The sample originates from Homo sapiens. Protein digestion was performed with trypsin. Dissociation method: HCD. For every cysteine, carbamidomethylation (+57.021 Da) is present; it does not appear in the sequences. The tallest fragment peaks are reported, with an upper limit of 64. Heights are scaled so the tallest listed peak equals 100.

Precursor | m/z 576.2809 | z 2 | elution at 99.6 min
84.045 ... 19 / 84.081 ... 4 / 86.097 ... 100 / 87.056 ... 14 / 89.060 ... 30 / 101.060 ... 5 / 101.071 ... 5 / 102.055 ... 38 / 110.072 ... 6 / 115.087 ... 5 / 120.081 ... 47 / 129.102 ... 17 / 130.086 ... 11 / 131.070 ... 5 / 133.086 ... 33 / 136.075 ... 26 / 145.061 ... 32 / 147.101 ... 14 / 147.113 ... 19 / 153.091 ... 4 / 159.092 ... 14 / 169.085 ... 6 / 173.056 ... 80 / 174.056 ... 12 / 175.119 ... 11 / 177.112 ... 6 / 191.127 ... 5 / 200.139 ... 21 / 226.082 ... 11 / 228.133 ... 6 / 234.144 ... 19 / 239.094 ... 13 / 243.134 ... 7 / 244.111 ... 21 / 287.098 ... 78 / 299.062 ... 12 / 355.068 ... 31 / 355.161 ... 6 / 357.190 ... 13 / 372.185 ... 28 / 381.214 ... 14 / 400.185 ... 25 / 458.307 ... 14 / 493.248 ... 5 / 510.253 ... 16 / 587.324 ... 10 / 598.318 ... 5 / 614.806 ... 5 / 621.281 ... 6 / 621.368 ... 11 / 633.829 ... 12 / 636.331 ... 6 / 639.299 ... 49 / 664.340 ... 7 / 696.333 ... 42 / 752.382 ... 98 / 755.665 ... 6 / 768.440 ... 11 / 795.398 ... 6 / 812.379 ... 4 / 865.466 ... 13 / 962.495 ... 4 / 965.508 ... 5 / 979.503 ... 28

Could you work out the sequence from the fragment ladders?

The precursor, m/z 576.2809 with charge state 2+, has neutral mass 1150.547 Da.

y-ion series, C-terminus onward, starting at 19.018 (water plus a proton):
y1 147.113: +128.095 = K
y2 234.144: +87.031 = S
y3 381.214: +147.070 = F
y4 510.253: +129.039 = E
y5 639.299: +129.046 = E
y6 752.382: +113.083 = L/I
y7 865.466: +113.084 = L/I
y8 979.503: +114.037 = N
How far from the last y ion to MH+? 172.05 = a gap consistent with D + G

b series, read from the N-terminus, beginning at a proton (1.007):
b? 173.056: +172.049 = a gap consistent with D + G
b? 287.098: +114.042 = N
b? 400.185: +113.087 = L/I

Putting the steps together: (172.049 Da)NLLEEFSK. This is not a full sequence. Read L as L or I.

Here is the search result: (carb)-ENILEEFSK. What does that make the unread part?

The gap of 172.049 is (carb)-E, calculated 172.048.
Whole peptide: calculated 1150.551 Da, measured 1150.547.

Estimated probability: 99%
Annotated peaks:
m/z 86.097: imm(L/I)
m/z 752.382: y6
m/z 173.056: b1
m/z 287.098: b2
m/z 639.299: y5
m/z 120.081: imm(F)
m/z 102.055: imm(E)
m/z 145.061: a1
m/z 979.503: y8
m/z 372.185: a3
m/z 400.185: b3
m/z 200.139: NI-CO internal
m/z 147.113: y1
m/z 234.144: y2
m/z 84.045: imm(E-H2O)
m/z 129.102: y1-H2O
m/z 510.253: y4
m/z 381.214: y3
m/z 87.056: imm(N)
m/z 865.466: y7
m/z 130.086: y1-NH3
m/z 243.134: LE internal
m/z 228.133: NI internal
m/z 621.281: y5-H2O
m/z 962.495: y8-NH3
m/z 84.081: imm(K-NH3)